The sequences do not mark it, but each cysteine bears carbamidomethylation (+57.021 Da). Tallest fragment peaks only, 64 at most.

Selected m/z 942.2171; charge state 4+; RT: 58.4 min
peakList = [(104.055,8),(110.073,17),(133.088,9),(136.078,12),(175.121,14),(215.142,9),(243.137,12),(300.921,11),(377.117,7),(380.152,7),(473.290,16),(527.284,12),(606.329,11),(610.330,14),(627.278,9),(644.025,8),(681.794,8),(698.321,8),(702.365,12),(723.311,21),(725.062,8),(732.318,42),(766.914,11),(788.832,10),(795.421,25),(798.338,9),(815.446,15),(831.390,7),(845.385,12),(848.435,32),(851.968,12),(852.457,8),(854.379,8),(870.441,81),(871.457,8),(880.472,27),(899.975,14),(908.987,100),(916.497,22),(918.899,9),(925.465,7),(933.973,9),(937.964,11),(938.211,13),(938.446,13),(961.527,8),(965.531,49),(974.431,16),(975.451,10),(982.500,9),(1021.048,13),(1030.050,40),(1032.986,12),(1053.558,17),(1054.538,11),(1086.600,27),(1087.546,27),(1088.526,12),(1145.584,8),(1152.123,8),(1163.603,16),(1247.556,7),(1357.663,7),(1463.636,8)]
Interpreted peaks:
ion	m/z
y1 +R	175.121
y4 +NLA	473.290
y6 +ND	702.365
y7 +L	815.446
y8 +T	916.497
y9 +H	1053.558
y9²⁺	527.284
y14²⁺	766.914
y15²⁺ +G	795.421
y16²⁺ +L	851.968
y17²⁺ +G	880.472
y18²⁺ +G	908.987
y18³⁺	606.329
y19²⁺ +L	965.531
y19³⁺	644.025
y20²⁺ +E	1030.050
y21²⁺ +L	1086.600
y22²⁺ +M	1152.123
b6	627.278
b7 +A	698.321
b8 +F	845.385
b9 +E	974.431
b11 +LC	1247.556
b12²⁺ +D	681.794
b13 +T	1463.636
b13²⁺	732.318
b15²⁺ +ML	854.379
b16²⁺ +E	918.899
b17²⁺ +L	975.451
y11-H2O²⁺	610.330
y17-H2O²⁺	871.457
y18-H2O²⁺	899.975
y20-H2O²⁺	1021.048
b13-H2O²⁺	723.311
b14-H2O²⁺	788.832
precursor-NH3⁴⁺	937.964
TL internal	215.142
EL internal	243.137
CDT internal	377.117
imm M	104.055
imm H	110.073
precursor-NH3⁴⁺+i	938.211
Candidate: ATSTEHAFELCDTMLELGGLGHSAAIHTLNDNLAR (99%)
Cleavages seen: 21 of 34 | From protein: Aldehyde-alcohol dehydrogenase (adhE, A0AAW9JXB7) | Location: 361-395 | Organism: Carnobacterium maltaromaticum | Order taken from the database: A1-H6, L10-C11, H22-I26, N30-D31, N32-A34

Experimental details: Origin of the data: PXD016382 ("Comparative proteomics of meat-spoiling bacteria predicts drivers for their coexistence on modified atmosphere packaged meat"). Conditions of this sample: material: bacterial cells; medium: meat simulation medium; time: exponential growth phase. The protein sample was treated with trypsin for digestion. Note that the data were acquired on Q Exactive HF-X with HCD fragmentation.